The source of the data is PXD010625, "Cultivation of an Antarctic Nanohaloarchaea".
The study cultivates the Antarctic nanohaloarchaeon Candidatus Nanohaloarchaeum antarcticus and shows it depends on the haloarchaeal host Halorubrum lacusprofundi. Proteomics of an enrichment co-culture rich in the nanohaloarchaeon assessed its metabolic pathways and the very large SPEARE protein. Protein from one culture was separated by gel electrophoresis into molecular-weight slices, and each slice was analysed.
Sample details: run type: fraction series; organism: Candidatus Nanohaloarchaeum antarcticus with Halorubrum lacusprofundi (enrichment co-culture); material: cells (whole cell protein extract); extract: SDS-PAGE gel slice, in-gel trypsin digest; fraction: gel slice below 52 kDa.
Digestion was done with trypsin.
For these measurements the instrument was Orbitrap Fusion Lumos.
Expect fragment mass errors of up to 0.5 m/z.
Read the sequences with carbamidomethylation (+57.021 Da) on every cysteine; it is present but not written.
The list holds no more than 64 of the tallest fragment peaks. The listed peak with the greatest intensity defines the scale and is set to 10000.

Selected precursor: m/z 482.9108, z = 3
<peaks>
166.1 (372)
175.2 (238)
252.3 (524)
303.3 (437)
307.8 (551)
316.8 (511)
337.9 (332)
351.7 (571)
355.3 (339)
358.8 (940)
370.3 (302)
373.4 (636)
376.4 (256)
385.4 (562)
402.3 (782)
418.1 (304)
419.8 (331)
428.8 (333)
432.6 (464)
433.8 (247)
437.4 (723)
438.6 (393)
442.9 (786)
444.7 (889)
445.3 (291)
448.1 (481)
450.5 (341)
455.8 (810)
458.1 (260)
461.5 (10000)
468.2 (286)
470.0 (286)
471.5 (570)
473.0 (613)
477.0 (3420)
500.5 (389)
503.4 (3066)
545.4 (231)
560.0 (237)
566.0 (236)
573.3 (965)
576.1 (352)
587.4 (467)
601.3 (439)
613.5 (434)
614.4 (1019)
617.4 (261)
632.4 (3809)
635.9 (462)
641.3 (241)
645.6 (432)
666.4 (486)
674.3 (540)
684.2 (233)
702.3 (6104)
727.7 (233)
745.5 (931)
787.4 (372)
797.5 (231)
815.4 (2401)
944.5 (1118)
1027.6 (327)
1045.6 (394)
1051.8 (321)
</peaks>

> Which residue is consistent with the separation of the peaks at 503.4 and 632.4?
The observed gap, 129.0, agrees with the residue mass of glutamate (E), 129.0.

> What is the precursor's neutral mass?
1445.711 Da; that is (m/z − 1.00728) times 3.

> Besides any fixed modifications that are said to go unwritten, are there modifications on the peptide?
No, nothing to report.

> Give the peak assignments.
175.2 (y1 +R), 303.3 (y2 +K), 402.3 (y3 +V), 503.4 (y4 +T), 632.4 (y5 +E), 745.5 (y6 +I), 373.4 (y6^2), 560.0 (y9^2 +DEE), 666.4 (y11^2 +GR), 444.7 (y11^3), 702.3 (b6), 351.7 (b6^2), 815.4 (b7 +I), 944.5 (b8 +E), 1045.6 (b9 +T), 614.4 (y5-H2O), 477.0 (precursor-H2O^3)

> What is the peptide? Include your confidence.
DGRDEEIETVKR
Chance of being right: 99%

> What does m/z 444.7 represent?
What appears at m/z 444.7 is y11^3, namely the last 11 residues (GRDEEIETVKR), charge 3+.

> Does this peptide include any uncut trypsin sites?
The number of missed sites is 2: after R3 and K11.